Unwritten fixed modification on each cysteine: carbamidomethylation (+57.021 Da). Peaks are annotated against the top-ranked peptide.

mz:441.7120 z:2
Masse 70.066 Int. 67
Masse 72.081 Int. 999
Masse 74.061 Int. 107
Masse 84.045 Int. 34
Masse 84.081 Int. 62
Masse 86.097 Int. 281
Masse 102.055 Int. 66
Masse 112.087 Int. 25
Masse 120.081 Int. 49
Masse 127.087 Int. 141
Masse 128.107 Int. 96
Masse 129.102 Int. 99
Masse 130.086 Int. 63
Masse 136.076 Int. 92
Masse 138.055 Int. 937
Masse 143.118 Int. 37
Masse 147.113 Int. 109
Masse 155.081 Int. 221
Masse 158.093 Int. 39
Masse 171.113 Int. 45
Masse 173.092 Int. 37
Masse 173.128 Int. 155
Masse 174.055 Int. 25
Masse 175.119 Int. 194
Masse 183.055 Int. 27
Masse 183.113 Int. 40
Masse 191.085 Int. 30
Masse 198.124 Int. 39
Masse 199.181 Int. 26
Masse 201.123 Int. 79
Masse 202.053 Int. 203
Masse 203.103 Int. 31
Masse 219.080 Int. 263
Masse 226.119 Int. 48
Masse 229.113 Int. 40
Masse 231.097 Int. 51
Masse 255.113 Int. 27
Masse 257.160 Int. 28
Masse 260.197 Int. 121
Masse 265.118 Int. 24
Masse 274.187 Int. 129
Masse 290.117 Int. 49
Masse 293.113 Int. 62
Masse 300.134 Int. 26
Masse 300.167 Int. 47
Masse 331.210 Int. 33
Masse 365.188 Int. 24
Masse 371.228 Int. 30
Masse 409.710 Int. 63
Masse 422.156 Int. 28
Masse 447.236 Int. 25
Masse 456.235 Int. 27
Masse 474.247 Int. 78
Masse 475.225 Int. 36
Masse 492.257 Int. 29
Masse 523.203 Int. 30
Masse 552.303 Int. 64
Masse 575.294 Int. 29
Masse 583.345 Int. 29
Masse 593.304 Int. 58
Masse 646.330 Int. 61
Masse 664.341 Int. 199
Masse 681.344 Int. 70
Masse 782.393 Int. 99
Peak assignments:
- y1 +R, 175.119
- y2 +V, 274.187
- y3 +W(diox), 492.257
- y4 +T, 593.304
- y5 +A, 664.341
- b2 +AM(ox), 219.080
- b3 +A, 290.117
- y1-17, 158.093
- y2-17, 257.160
- y3-18, 474.247
- y3-17, 475.225
- y4-18, 575.294
- y5-18, 646.330
- b2-64, 155.081
- b3-64, 226.119
- a2, 191.085
- p-64^2, 409.710
- immonium V, 72.081
- immonium T, 74.061
- immonium R-17, 112.087
Peptide: AM(ox)ATW(diox)VR
Conf.: strong, 90%
PTMs: oxidation on M2 and dioxidation on W5 | Calculated monoisotopic mass: 881.4065 Da | Precursor error: +3.3 ppm | Share of listed intensity explained: 42% | Bonds covered: 5 of 6 | Measured neutral mass: 881.409 Da | Residues whose order the peaks leave open: A1-M2

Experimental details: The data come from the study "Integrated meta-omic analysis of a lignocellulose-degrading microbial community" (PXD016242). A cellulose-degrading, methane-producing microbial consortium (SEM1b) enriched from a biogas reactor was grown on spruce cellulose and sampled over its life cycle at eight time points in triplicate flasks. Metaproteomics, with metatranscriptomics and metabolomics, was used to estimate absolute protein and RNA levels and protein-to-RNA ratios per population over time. The sample: organism: SEM1b microbial consortium (Ruminiclostridium thermocellum, Coprothermobacter proteolyticus, Methanothermobacter thermautotrophicus and others); material: cells from culture; medium: spruce cellulose medium; time: 38 h. Proteins were proteolysed with trypsin. Mass spectrometer Q Exactive, fragmentation HCD.